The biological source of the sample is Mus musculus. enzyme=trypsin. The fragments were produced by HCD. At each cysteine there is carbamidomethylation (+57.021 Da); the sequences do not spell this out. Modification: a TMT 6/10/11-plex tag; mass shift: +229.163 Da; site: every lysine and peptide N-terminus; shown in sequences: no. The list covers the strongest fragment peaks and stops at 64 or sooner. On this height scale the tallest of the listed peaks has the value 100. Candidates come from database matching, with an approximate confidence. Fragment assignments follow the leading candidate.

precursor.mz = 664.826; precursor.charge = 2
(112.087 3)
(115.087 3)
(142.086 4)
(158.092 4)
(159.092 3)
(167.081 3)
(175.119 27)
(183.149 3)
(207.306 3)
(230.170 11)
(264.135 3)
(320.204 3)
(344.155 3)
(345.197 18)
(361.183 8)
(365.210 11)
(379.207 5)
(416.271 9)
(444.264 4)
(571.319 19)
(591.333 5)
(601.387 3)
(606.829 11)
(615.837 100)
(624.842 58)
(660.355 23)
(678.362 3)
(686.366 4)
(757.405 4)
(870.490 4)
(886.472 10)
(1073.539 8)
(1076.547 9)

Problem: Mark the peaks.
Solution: 615.837: precursor-H3PO4++, 175.119: y1, 660.355: b4-H3PO4, 571.319: y5, 345.197: b1, 230.170: cleaved tag, 886.472: y8-H3PO4, 416.271: a2, 361.183: y3, 591.333: b3, 444.264: b2, 870.490: b6-H3PO4, 158.092: y1-NH3, 757.405: b5-H3PO4, 112.087: imm(R-NH3), 344.155: y3-NH3

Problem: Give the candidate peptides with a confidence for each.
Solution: {"DVFS[+79.9663]PIGER": "high, 99%"}

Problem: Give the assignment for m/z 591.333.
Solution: m/z 591.333 represents b3, namely the first 3 residues (DVF), charge 1+.

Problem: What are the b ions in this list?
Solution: b1, b2 and b3.

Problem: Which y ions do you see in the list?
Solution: y1, y3 and y5.

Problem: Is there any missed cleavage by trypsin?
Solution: None.